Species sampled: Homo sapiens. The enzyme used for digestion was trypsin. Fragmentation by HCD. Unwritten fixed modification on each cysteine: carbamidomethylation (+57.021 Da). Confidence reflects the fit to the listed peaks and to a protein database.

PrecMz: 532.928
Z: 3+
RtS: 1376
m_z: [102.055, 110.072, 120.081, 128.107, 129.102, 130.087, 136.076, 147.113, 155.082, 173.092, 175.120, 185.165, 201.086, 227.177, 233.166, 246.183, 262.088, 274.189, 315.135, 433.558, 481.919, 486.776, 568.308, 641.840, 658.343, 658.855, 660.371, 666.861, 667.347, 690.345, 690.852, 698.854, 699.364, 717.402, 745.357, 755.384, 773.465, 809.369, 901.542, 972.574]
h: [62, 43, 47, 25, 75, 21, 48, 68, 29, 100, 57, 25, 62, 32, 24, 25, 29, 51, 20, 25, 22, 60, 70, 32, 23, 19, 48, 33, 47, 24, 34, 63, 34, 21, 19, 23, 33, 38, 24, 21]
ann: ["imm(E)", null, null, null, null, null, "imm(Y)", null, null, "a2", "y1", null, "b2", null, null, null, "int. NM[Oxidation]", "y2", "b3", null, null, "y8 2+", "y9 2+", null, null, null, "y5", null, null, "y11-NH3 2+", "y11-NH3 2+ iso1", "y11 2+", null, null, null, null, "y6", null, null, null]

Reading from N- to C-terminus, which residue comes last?
Arginine, symbol R.

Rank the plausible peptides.
* AENM[Oxidation]YAQIKEEVR (99%)

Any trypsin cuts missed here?
The peptide has 1, after K9.

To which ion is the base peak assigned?
The peak at m/z 173.092 is the ion a2, which here means the first 2 residues (AE), charge 1+, minus CO.